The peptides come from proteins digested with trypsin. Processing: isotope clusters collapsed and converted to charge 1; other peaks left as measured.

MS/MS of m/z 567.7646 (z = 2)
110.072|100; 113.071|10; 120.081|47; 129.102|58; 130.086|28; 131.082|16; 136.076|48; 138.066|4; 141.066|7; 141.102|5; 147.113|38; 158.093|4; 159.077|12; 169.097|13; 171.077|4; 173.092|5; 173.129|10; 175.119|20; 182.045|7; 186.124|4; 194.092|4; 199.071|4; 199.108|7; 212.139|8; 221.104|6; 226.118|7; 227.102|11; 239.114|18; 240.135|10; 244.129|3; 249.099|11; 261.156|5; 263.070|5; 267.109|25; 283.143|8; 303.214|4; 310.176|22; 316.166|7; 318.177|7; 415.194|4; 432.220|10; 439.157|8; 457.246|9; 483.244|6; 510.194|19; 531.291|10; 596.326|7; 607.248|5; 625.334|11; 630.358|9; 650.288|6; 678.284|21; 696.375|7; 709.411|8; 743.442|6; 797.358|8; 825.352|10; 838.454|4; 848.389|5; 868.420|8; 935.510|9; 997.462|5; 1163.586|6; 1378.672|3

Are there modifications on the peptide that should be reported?
No, nothing to report.

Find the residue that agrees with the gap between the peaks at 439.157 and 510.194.
They sit 71.037 apart, and that matches alanine (A) (residue mass 71.037).

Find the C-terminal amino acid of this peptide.
Lysine, i.e. K.

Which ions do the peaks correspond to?
y1+	147.113
y2+	310.176
y3+	457.246
y5+	625.334
y6+	696.375
y8+	868.420
y9+	997.462
b2+	267.109
b4+	439.157
b5+	510.194
b6+	607.248
b7+	678.284
b8+	825.352
y1-H2O+	129.102
y1-NH3+	130.086
b2-H2O+	249.099
a2+	239.114
a7+	650.288
a8+	797.358
int AP-CO	141.102
int AP	169.097
int APA	240.135
int PAF	316.166
immonium H	110.072
immonium F	120.081
immonium Y	136.076

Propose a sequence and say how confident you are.
HEGDAPAFYK (99%)

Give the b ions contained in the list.
b2, b4, b5, b6, b7 and b8.

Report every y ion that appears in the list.
y1, y2, y3, y5, y6, y8 and y9.

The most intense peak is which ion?
Peak m/z 110.072 -> immonium H: the immonium ion of histidine.

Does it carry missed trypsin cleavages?
Missed sites: 0.